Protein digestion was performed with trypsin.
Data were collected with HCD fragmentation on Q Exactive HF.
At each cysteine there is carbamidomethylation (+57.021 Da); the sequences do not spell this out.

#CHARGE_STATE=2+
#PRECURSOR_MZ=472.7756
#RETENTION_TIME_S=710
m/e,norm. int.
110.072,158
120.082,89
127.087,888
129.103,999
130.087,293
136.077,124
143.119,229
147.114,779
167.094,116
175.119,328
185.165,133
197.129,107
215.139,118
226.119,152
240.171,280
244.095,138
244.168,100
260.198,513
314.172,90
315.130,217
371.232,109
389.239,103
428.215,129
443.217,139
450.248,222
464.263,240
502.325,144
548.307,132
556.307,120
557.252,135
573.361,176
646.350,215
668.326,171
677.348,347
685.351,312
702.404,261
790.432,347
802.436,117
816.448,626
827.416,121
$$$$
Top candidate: KNEALEIK
Certainty: 99%
Alternative assignments: none
Modifications: none; Elemental formula: C41H73N11O14; Monoisotopic mass: 943.5338 Da; Precursor error: +3.0 ppm; Explained intensity: 57%; Bond coverage: 7 of 7; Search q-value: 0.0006; Order taken from the database: none
Labelled peaks:
| m/z | ion |
|---|---|
| 147.114 | y1 |
| 260.198 | y2 |
| 389.239 | y3 |
| 502.325 | y4 |
| 573.361 | y5 |
| 702.404 | y6 |
| 816.448 | y7 |
| 556.307 | b5 |
| 685.351 | b6 |
| 129.103 | y1-H2O |
| 130.087 | y1-NH3 |
| 371.232 | y3-H2O |
| 226.119 | b2-NH3 |
| 668.326 | b6-NH3 |
| 464.263 | parent-NH3^2 |
| 244.095 | int NE |
| 314.172 | int EAL |
| 315.130 | int NEA |
| 428.215 | int NEAL |
| 443.217 | int EALE |